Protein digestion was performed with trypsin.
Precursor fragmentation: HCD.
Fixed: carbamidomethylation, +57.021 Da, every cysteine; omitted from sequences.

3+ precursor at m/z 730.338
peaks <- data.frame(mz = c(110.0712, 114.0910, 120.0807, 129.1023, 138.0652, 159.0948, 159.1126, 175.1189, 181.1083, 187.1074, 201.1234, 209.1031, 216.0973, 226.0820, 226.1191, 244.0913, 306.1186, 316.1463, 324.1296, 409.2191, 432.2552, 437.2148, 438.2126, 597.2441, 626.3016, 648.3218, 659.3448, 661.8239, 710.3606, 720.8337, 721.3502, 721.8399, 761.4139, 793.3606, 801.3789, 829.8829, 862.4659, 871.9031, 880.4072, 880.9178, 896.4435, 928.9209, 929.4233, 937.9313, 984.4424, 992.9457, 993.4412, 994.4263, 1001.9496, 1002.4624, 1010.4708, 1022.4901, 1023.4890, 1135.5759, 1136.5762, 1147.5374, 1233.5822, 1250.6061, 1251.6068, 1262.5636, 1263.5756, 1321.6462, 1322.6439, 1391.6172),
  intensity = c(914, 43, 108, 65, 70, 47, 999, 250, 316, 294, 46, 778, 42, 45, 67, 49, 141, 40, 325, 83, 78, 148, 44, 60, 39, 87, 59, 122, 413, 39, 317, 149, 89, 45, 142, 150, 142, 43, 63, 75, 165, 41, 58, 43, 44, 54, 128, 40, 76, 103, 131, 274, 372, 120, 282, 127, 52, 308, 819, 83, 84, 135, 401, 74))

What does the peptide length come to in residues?
The peptide has 18 residues.

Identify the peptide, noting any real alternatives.
SVENTGPLEDHNWPQYFR [99%]

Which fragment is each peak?
y1 (175.12) | y5 (710.36) | y6 (896.44) | y7 (1010.47) | y8 (1147.54) | y9 (1262.56) | y10 (1391.62) | y12 2+ (801.38) | y13 2+ (829.88) | y14 2+ (880.41) | y16 2+ (1001.95) | b2 (187.11) | b3 (316.15) | y7-NH3 (993.44) | y14-NH3 2+ (871.90) | y15-NH3 2+ (928.92) | y16-H2O 2+ (992.95) | a2 (159.11) | imm(H) (110.07) | imm(F) (120.08) | y15-NH3 2+ 13C (929.42) | y9 13C (1263.58)